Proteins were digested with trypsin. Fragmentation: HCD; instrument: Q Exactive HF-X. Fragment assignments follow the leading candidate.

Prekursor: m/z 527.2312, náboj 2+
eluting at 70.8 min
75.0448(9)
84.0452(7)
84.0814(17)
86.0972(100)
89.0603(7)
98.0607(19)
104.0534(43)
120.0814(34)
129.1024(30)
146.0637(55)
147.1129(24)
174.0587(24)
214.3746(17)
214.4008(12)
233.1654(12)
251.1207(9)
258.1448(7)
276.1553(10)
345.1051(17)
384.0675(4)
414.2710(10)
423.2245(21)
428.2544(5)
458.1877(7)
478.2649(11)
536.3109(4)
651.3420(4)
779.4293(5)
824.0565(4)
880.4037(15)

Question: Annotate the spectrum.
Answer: 147.1129 y1 +K, 276.1553 y2 +E, 423.2245 y3 +F, 536.3109 y4 +I, 651.3420 y5 +D, 880.4037 y7 +DN, 174.0587 b1 +(ac)-M, 129.1024 y1-H2O, 258.1448 y2-H2O, 146.0637 a1, 345.1051 internal DND, 458.1877 internal DNDI, 84.0452 imm(E-H2O), 84.0814 imm(K-NH3), 86.0972 imm(L/I), 104.0534 imm(M), 120.0814 imm(F)

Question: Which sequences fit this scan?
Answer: (ac)-MDNDIFEK
ID confidence: confident

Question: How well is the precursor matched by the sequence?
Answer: The computed m/z is 527.2315; the error is therefore -0.6 ppm.